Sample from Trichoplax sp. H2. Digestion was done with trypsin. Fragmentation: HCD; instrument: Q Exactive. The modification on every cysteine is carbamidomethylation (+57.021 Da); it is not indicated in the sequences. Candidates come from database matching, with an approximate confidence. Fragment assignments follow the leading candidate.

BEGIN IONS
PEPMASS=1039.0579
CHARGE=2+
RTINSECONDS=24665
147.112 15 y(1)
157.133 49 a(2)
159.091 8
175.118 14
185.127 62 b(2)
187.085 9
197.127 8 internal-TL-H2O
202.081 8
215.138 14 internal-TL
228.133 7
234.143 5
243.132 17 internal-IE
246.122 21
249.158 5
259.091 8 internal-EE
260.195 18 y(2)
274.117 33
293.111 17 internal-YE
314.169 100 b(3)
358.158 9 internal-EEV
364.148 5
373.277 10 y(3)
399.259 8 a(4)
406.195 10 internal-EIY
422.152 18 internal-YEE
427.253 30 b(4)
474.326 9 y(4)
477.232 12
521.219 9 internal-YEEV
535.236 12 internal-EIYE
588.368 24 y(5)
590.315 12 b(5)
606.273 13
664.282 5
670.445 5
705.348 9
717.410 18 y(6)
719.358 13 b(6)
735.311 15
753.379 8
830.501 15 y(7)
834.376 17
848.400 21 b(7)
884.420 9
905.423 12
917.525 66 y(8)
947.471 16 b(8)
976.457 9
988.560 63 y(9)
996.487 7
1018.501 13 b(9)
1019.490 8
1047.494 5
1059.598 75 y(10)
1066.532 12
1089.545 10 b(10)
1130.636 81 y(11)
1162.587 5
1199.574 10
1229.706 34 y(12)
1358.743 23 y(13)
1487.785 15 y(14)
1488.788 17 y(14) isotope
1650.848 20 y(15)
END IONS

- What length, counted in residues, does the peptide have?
  It has 19 residues.

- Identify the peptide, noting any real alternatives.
  AIEIYEEVAAASLENTLLK, probability 0.99

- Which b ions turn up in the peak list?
  b2, b3, b4, b5, b6, b7, b8, b9 and b10.

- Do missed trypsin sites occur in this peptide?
  No missed sites.

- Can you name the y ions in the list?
  y1, y2, y3, y4, y5, y6, y7, y8, y9, y10, y11, y12, y13, y14 and y15.